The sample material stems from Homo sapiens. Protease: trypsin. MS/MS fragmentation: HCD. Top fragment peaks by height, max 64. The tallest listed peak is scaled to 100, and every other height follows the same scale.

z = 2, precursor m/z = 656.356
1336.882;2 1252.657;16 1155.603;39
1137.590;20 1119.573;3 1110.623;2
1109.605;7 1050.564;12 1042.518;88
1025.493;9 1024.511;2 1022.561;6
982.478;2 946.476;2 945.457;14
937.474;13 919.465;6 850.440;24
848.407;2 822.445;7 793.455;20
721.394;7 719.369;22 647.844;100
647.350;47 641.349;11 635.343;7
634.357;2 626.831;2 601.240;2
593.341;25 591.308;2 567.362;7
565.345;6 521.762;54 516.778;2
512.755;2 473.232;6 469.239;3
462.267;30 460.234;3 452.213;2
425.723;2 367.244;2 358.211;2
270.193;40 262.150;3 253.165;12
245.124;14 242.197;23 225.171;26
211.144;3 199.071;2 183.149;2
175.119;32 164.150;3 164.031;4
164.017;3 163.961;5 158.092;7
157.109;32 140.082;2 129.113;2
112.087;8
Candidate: RLPPEQESLSR (prob. 0.99)
PTMs: none; Elemental formula: C55H94N18O19; Theoretical neutral mass: 1310.6943 Da; Share of listed intensity explained: 85%; Bond coverage: 10 of 10; Protein's organism: Homo sapiens; Observed mass: 1310.697 Da; Residues the ladder does not order: none
Annotation: imm. R-NH3 112.09; a1 129.11; y1-H2O 157.11; y1-NH3 158.09; y1 175.12; internal LP-CO 183.15; internal LP 211.14; a2 242.20; y2-NH3 245.12; b2-NH3 253.17; y2 262.15; b2 270.19; y3-NH3 358.21; b3 367.24; b7^2 425.72; internal PPEQ 452.21; b8-H2O^2 460.23; y4 462.27; b8^2 469.24; y8^2 473.23; y9-H2O^2 512.76; b9-H2O^2 516.78; y9^2 521.76; a5 565.35; y5 591.31; b5 593.34; parent-H2O^2 647.35; parent-NH3^2 647.84; y6 719.37; b6 721.39; a7 822.45; y7 848.41; b7 850.44; b8-H2O 919.47; b8 937.47; y8 945.46; a9 1022.56; y9-H2O 1024.51; y9-NH3 1025.49; y9 1042.52; b9 1050.56; b10-H2O 1119.57; b10 1137.59; y10 1155.60